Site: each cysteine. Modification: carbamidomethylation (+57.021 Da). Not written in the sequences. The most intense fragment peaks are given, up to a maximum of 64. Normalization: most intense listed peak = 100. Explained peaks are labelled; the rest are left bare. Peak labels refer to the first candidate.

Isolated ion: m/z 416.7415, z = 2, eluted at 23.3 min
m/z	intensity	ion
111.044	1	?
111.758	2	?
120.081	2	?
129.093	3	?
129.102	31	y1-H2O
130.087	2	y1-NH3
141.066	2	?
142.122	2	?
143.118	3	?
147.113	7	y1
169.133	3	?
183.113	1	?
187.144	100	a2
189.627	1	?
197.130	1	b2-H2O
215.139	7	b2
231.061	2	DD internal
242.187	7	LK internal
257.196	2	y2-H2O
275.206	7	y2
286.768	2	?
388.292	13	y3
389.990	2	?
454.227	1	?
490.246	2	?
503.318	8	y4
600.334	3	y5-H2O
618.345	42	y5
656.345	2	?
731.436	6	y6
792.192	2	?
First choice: TIDDLKK (firm)
Chemical formula: C36H65N9O13
Calculated monoisotopic mass: 831.4702 Da
Protein match: Unconventional prefoldin RPB5 interactor 1 (URI1, O94763)
Position in protein: 127-133
Taxon: Homo sapiens
Neutral mass: 831.468 Da
Residues the ladder does not order: none

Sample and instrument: Sample from Homo sapiens. Digestion protease: trypsin. Fragmentation | HCD.